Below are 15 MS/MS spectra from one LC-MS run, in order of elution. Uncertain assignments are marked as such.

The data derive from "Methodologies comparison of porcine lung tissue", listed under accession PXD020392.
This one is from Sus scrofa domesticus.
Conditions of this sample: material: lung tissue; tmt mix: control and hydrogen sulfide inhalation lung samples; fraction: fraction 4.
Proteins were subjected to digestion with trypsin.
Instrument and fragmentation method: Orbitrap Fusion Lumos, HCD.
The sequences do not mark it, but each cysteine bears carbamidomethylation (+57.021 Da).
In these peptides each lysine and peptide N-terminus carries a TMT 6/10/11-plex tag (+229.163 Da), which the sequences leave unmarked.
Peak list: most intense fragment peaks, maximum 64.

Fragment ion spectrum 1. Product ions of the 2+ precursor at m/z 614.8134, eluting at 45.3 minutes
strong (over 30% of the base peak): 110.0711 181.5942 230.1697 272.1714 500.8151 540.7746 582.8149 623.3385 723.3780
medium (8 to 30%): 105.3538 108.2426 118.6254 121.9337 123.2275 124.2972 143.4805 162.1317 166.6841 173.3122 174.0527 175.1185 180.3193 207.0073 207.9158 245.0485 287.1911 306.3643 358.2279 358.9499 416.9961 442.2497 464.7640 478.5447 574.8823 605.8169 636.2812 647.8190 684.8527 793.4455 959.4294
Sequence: none found
Neutral mass: 1227.612 Da

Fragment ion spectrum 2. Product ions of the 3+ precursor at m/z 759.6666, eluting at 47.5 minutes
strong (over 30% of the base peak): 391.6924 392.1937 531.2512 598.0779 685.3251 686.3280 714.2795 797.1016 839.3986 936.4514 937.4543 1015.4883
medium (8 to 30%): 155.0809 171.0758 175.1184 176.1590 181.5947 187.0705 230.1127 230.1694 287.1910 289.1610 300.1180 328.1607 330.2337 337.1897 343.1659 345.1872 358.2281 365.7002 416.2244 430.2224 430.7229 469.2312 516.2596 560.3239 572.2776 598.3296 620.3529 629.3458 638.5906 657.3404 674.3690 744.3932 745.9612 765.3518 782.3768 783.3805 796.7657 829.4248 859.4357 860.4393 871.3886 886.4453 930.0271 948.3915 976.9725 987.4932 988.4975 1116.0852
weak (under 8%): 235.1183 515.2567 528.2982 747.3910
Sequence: unassigned
Neutral mass: 2275.978 Da

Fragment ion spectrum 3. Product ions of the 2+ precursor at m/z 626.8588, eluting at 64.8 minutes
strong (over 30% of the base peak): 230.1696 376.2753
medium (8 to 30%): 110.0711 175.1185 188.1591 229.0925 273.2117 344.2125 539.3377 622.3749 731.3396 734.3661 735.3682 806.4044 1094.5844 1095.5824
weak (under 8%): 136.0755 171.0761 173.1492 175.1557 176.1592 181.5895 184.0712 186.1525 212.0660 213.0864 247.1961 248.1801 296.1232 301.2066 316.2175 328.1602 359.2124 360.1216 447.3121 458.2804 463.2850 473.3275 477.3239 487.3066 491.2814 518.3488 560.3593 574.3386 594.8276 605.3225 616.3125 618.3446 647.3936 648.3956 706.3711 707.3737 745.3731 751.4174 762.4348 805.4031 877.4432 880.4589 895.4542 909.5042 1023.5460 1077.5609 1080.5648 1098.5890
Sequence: NFNEAAK with an M+1 precursor, probability 0.90
Backbone bonds with an ion: 6 of 6 | Neutral mass: 1251.703 Da (M+1 peak) | Stretches of unproven order: none
Matched peaks: 376.2753 [y1]; 447.3121 [y2]; 518.3488 [y3]; 647.3936 [y4]; 344.2125 [b1]; 491.2814 [b2]; 605.3225 [b3]; 734.3661 [b4]; 805.4031 [b5]; 316.2175 [a1]; 463.2850 [a2]; 706.3711 [a4]; 230.1696 [intact tag]; 648.3956 [y4 M+1]; 707.3737 [a4 M+1]; 735.3682 [b4 M+1]; 806.4044 [b5 M+1]

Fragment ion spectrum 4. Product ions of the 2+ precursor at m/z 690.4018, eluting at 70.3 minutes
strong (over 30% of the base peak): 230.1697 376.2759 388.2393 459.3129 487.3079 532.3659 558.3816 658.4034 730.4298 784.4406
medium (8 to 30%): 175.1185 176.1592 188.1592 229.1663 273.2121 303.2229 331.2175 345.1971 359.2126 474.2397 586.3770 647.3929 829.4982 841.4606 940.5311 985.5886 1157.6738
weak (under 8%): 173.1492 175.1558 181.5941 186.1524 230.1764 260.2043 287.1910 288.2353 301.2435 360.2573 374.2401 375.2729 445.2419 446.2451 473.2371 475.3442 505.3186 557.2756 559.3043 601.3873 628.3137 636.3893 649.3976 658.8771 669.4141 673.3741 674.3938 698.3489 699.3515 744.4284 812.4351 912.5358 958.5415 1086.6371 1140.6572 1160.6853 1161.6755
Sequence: TGVVM(ox)DGVK, probability 0.99
Backbone bonds with an ion: 8 of 8 | Neutral mass: 1378.789 Da | Stretches of unproven order: none
Matched peaks: 376.2759 [y1]; 475.3442 [y2]; 532.3659 [y3]; 647.3929 [y4]; 331.2175 [b1]; 388.2393 [b2]; 487.3079 [b3]; 586.3770 [b4]; 730.4298 [y5-CH4SO]; 829.4982 [y6-CH4SO]; 985.5886 [y8-CH4SO]; 669.4141 [b5-CH4SO]; 784.4406 [b6-CH4SO]; 841.4606 [b7-CH4SO]; 940.5311 [b8-CH4SO]; 303.2229 [a1]; 459.3129 [a3]; 558.3816 [a4]; 658.4034 [precursor-CH4SO++]; 230.1697 [intact tag]

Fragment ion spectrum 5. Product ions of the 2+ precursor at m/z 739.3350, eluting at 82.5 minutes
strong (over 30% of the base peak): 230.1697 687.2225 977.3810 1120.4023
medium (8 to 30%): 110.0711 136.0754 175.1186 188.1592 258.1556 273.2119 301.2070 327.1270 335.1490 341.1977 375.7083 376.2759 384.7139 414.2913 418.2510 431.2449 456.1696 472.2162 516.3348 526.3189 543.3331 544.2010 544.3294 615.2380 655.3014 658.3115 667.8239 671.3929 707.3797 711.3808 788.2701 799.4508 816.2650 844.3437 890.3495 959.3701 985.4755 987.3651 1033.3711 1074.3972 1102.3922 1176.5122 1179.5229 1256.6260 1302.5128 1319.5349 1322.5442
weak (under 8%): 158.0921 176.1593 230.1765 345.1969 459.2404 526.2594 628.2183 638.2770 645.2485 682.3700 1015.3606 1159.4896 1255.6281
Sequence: none found
Neutral mass: 1476.655 Da

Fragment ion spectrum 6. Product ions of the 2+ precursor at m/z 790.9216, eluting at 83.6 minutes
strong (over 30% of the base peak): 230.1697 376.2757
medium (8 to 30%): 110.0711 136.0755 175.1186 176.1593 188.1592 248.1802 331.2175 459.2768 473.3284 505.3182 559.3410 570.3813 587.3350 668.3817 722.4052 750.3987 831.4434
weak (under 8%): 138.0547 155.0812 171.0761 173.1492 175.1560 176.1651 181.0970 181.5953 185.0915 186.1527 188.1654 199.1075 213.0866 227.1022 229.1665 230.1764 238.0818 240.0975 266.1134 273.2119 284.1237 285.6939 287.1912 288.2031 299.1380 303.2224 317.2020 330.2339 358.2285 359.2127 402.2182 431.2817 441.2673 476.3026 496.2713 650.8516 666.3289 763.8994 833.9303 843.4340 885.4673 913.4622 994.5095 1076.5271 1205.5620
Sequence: TQQYYYEK, probability 0.99
Backbone bonds with an ion: 7 of 7 | Neutral mass: 1579.829 Da | Stretches of unproven order: none
Matched peaks: 376.2757 [y1]; 505.3182 [y2]; 668.3817 [y3]; 831.4434 [y4]; 994.5095 [y5]; 331.2175 [b1]; 459.2768 [b2]; 587.3350 [b3]; 750.3987 [b4]; 913.4622 [b5]; 1076.5271 [b6]; 1205.5620 [b7]; 441.2673 [b2-H2O]; 303.2224 [a1]; 431.2817 [a2]; 559.3410 [a3]; 722.4052 [a4]; 885.4673 [a5]; 136.0755 [imm Y]; 230.1697 [intact tag]

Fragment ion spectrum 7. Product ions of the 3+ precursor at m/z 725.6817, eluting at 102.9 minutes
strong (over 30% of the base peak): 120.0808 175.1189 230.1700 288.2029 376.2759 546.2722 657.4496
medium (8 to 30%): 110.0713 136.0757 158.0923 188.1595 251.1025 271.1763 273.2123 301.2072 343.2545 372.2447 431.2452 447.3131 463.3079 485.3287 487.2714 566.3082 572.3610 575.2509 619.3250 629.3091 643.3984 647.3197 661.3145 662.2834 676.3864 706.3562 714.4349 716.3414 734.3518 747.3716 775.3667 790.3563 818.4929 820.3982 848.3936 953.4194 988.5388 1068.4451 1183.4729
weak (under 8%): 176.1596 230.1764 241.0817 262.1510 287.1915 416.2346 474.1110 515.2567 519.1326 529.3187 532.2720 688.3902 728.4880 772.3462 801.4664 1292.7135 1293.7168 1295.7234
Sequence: DDDSLPAETGQNHPFFR, probability 0.65
Neutral mass: 2174.023 Da
Matched peaks: 175.1189 [y1]; 566.3082 [y4]; 575.2509 [b3]; 662.2834 [b4]; 775.3667 [b5]; 158.0923 [y1-NH3]; 747.3716 [a5]; 110.0713 [imm H]; 120.0808 [imm F]; 230.1700 [intact tag]
Looks chimeric with: GSGDTSNFDDYEEEDIR, 3+, precursor 726.65. Ions: 288.2029 [y2]; 431.2452 [b3]; 532.2720 [y4]; 546.2722 [b4]; 647.3197 [b5]; 661.3145 [y5]; 734.3518 [b6]; 790.3563 [y6]; 848.3936 [b7]; 953.4194 [y7]; 1068.4451 [y8]; 1183.4729 [y9]

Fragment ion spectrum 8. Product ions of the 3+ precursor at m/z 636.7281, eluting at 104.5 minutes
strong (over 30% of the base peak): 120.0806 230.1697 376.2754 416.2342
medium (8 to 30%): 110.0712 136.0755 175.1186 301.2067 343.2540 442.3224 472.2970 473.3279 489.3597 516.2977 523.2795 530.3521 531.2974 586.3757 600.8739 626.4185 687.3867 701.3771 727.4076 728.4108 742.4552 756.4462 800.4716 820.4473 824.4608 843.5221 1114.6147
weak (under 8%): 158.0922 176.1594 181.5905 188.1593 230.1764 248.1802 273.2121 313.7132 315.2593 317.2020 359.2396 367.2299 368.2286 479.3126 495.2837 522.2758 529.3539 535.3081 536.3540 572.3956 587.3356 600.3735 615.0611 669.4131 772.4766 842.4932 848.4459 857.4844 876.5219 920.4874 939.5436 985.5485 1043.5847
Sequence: no peptide assigned
Neutral mass: 1907.162 Da
Seems to contain ions of: LVSGM(ox)SFPSEHLK, 3+, precursor 636.02. Ions: 376.2754 [y1]; 442.3224 [b2]; 489.3597 [y2]; 529.3539 [b3]; 586.3757 [b4]; 626.4185 [y3]; 820.4473 [b6]; 842.4932 [y5]; 939.5436 [y6]

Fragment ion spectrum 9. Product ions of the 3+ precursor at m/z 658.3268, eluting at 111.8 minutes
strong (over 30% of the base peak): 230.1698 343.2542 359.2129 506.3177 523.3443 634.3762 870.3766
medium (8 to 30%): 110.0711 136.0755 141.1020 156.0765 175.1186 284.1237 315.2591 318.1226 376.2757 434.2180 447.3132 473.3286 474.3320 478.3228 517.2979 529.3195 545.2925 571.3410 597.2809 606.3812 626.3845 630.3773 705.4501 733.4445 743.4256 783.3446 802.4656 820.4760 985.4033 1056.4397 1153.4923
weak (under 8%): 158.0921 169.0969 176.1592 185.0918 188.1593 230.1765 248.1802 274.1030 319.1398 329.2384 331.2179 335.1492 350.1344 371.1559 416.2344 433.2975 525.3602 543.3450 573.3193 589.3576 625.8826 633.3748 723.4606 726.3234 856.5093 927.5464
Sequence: LYQVSPADSGEYVCR, probability 0.99
Backbone bonds with an ion: 14 of 14 | Neutral mass: 1971.959 Da | Stretches of unproven order: none
Matched peaks: 175.1186 [y1]; 335.1492 [y2]; 434.2180 [y3]; 597.2809 [y4]; 726.3234 [y5]; 783.3446 [y6]; 870.3766 [y7]; 985.4033 [y8]; 1056.4397 [y9]; 1153.4923 [y10]; 343.2542 [b1]; 506.3177 [b2]; 634.3762 [b3]; 733.4445 [b4]; 820.4760 [b5]; 158.0921 [y1-NH3]; 318.1226 [y2-NH3]; 802.4656 [b5-H2O]; 315.2591 [a1]; 478.3228 [a2]; 606.3812 [a3]; 705.4501 [a4]; 141.1020 [internal PA-CO]; 169.0969 [internal PA]; 185.0918 [internal SP]; 274.1030 [internal ADS]; 284.1237 [internal PAD]; 350.1344 [internal GEY]; 371.1559 [internal SPAD]; 136.0755 [imm Y]; 230.1698 [intact tag]

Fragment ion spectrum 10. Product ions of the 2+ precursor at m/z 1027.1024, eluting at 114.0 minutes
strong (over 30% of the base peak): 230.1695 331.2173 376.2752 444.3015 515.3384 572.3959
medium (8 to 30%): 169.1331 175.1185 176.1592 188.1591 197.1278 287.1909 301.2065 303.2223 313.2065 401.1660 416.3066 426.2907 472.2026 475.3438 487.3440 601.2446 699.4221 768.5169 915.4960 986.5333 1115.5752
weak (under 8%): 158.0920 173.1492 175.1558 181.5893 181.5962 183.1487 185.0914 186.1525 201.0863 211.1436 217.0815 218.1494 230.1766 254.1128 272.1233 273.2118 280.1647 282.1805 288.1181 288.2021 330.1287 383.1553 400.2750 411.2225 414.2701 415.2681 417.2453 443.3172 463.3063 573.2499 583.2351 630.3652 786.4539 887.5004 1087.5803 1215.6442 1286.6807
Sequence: TLAPSSEAEVAPVPVK, probability 0.99
Backbone bonds with an ion: 12 of 15 | Neutral mass: 2052.190 Da | Stretches of unproven order: P4-S5, V10-A11, P12-V13
Matched peaks: 376.2752 [y1]; 475.3438 [y2]; 572.3959 [y3]; 768.5169 [y5]; 331.2173 [b1]; 444.3015 [b2]; 515.3384 [b3]; 699.4221 [b5]; 786.4539 [b6]; 915.4960 [b7]; 986.5333 [b8]; 1115.5752 [b9]; 426.2907 [b2-H2O]; 303.2223 [a1]; 416.3066 [a2]; 487.3440 [a3]; 887.5004 [a7]; 1087.5803 [a9]; 169.1331 [internal PV-CO]; 185.0914 [internal PS]; 197.1278 [internal PV]; 201.0863 [internal EA]; 217.0815 [internal SE]; 254.1128 [internal PSS-H2O]; 272.1233 [internal PSS]; 282.1805 [internal LAP]; 288.1181 [internal SEA]; 330.1287 [internal EAE]; 401.1660 [internal PSSE]; 472.2026 [internal PSSEA]; 601.2446 [internal PSSEAE]; 230.1695 [intact tag]

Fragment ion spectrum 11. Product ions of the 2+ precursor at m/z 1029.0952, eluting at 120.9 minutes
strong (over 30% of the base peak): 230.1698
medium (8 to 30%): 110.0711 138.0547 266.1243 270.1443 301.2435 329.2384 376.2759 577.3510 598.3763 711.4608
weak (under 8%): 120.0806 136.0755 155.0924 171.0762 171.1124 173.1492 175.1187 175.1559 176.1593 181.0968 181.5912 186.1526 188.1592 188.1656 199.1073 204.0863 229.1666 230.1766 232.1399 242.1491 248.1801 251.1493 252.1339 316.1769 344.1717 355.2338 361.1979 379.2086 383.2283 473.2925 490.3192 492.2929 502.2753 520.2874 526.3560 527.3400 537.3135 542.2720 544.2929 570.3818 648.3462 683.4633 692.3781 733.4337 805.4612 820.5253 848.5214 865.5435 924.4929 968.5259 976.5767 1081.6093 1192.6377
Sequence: VPTAIHQLYLDSNK, probability 0.99
Backbone bonds with an ion: 12 of 13 | Protein: Proline and arginine rich end leucine rich repeat protein (PRELP, A0A8D0N186) | Organism: Sus scrofa | Neutral mass: 2056.176 Da | Stretches of unproven order: P2-T3
Matched peaks: 376.2759 [y1]; 490.3192 [y2]; 577.3510 [y3]; 692.3781 [y4]; 805.4612 [y5]; 968.5259 [y6]; 1081.6093 [y7]; 329.2384 [b1]; 527.3400 [b3]; 598.3763 [b4]; 711.4608 [b5]; 848.5214 [b6]; 976.5767 [b7]; 473.2925 [y2-NH3]; 1192.6377 [y8-NH3]; 301.2435 [a1]; 570.3818 [a4]; 683.4633 [a5]; 820.5253 [a6]; 252.1339 [internal PTA-H2O]; 270.1443 [internal PTA]; 379.2086 [internal IHQ]; 383.2283 [internal PTAI]; 492.2929 [internal IHQL]; 520.2874 [internal PTAIH]; 542.2720 [internal HQLY]; 648.3462 [internal PTAIHQ]; 110.0711 [imm H]; 136.0755 [imm Y]; 230.1698 [intact tag]

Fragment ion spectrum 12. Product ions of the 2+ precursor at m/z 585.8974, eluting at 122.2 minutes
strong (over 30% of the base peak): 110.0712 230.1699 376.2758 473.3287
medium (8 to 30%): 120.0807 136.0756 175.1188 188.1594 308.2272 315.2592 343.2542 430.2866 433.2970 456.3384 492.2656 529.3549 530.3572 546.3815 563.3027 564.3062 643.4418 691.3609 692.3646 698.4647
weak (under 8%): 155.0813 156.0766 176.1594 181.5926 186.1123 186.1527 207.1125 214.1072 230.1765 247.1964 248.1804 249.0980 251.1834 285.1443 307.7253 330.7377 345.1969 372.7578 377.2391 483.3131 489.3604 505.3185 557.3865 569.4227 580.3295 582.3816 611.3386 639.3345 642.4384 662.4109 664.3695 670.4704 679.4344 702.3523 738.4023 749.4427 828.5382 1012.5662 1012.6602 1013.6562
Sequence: LVSVLVRR, probability 0.30; alternatively LLLTLGRR, probability 0.20; alternatively LSVIVVRR, probability 0.05
Another sequence also explains some of the peaks.
Neutral mass: 1169.780 Da
Matched peaks for the first candidate: 175.1188 [y1]; 430.2866 [y3]; 642.4384 [y5]; 828.5382 [y7]; 343.2542 [b1]; 529.3549 [b3]; 315.2592 [a1]; 230.1699 [intact tag]

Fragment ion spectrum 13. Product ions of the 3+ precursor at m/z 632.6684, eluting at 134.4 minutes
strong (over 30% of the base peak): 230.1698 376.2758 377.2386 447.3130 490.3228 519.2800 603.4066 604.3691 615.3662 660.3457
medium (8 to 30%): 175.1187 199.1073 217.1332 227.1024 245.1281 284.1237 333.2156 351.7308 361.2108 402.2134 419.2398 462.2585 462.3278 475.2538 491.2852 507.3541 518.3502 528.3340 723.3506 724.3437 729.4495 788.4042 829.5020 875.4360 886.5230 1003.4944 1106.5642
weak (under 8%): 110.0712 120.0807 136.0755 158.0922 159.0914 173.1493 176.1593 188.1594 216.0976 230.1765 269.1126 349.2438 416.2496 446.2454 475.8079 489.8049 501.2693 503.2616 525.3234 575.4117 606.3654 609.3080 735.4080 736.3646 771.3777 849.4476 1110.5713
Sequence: FILPEGASQGM(ox)TPFR, probability 0.99
Backbone bonds with an ion: 8 of 14 | Neutral mass: 1894.983 Da | Stretches of unproven order: P4-E5, A7-Q9, G10-T12, P13-F14
Matched peaks: 175.1187 [y1]; 419.2398 [y3]; 724.3437 [y6]; 377.2386 [b1]; 490.3228 [b2]; 603.4066 [b3]; 829.5020 [b5]; 886.5230 [b6]; 158.0922 [y1-NH3]; 402.2134 [y3-NH3]; 503.2616 [y4-NH3]; 660.3457 [y6-CH4SO]; 788.4042 [y7-CH4SO]; 875.4360 [y8-CH4SO]; 1003.4944 [y10-CH4SO]; 349.2438 [a1]; 462.3278 [a2]; 575.4117 [a3]; 216.0976 [internal GAS]; 284.1237 [internal PEG]; 120.0807 [imm F]; 230.1698 [intact tag]

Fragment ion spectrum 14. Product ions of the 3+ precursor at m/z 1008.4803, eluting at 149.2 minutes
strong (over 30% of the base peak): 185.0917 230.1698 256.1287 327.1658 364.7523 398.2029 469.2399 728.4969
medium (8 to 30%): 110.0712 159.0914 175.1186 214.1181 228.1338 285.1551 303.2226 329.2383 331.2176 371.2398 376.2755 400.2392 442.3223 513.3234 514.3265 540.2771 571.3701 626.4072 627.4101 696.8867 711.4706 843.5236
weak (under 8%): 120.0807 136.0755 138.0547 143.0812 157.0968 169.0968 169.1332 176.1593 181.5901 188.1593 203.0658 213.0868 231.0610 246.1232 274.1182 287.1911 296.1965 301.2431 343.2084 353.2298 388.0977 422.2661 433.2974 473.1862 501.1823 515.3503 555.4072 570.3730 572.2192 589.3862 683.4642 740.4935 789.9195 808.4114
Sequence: no confident match
Neutral mass: 3022.419 Da

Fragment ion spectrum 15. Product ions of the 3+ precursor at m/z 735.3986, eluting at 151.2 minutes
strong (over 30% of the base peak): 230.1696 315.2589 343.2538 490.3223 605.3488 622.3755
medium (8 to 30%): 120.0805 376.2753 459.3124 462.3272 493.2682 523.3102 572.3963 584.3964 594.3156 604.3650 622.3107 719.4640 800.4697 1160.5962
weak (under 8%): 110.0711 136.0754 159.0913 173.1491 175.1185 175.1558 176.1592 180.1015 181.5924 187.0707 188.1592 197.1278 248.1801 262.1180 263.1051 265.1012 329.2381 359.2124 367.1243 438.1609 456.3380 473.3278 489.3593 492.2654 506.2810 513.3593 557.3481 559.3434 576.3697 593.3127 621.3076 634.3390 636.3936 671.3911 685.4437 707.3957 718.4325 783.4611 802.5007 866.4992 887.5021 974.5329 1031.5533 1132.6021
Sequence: not identified
Neutral mass: 2203.174 Da